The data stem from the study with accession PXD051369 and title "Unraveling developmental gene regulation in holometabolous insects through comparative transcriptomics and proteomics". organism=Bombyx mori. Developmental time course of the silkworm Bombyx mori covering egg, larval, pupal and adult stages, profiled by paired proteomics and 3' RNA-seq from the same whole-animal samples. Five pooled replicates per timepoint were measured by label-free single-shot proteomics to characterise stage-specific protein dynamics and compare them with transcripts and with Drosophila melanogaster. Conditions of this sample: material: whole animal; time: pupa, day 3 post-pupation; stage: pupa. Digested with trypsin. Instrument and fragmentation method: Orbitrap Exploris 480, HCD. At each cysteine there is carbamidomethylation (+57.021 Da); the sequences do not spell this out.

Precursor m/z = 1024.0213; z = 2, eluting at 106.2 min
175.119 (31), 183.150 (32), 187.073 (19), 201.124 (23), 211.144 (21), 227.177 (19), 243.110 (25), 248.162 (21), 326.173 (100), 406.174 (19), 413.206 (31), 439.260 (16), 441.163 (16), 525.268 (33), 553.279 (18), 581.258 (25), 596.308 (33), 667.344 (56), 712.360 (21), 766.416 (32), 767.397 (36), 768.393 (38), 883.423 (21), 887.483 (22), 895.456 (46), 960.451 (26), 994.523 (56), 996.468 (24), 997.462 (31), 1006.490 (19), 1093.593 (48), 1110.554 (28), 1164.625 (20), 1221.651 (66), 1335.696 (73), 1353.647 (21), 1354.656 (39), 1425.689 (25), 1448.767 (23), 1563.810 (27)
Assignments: y2 (248.162); y4 (525.268); y5 (596.308); y6 (667.344); y7 (766.416); y8 (895.456); y9 (994.523); y10 (1093.593); y11 (1164.625); y12 (1221.651); y13 (1335.696); y14 (1448.767); y15 (1563.810); y17 2+ (887.483); b2 (187.073); b7 (712.360); b9 (883.423); b6-H2O (581.258); internal-PL-CO (183.150); internal-PL (211.144); internal-NGA (243.110); internal-PLD (326.173); internal-SPLD (413.206); internal-PLDL (439.260)
Interpretation: GESPLDLNGAVVEVAANYTK, probability 99%
PTMs: none
Observed mass: 2046.028 Da
Residues the ladder does not order: G1-E2, P4-L5, N17-Y18, T19-K20